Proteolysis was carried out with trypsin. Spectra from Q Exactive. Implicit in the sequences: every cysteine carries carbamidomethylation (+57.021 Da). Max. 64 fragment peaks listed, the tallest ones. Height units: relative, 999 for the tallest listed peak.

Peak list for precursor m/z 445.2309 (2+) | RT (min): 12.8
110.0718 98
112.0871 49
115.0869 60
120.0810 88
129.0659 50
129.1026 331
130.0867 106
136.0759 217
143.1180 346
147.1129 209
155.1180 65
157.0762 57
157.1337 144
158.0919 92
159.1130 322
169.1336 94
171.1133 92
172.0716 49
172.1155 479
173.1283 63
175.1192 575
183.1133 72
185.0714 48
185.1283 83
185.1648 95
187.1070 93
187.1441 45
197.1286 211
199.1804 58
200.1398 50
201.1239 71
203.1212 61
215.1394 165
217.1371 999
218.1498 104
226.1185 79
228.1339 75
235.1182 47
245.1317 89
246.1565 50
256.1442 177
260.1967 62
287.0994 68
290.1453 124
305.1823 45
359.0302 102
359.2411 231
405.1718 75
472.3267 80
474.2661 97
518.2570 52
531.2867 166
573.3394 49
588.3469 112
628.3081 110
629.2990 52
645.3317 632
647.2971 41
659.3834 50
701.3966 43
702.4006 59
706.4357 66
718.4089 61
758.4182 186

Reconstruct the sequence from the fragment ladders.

The precursor, m/z 445.2309 with charge state 2+, has neutral mass 888.447 Da.

y ladder from the C-terminus, baseline water + proton = 19.018:
y1 175.1192: +156.1014 = R
y2 246.1565: +71.0373 = A
y3 359.2411: +113.0846 = L/I
y4 474.2661: +115.0250 = D
y5 531.2867: +57.0206 = G
y6 645.3317: +114.0450 = N
y7 758.4182: +113.0865 = L/I
Last y -> MH+ (whole peptide): 131.04 = M

Peptide matched to the spectrum: MLNGDLAR, computed mass 888.449 Da. These steps cannot tell L from I.

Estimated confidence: confident
Peaks accounted for:
- 112.0871: imm. R-NH3
- 158.0919: y1-NH3
- 175.1192: y1
- 217.1371: a2
- 245.1317: b2
- 246.1565: y2
- 287.0994: internal-NGD
- 359.2411: y3
- 474.2661: y4
- 531.2867: y5
- 628.3081: y6-NH3
- 645.3317: y6
- 758.4182: y7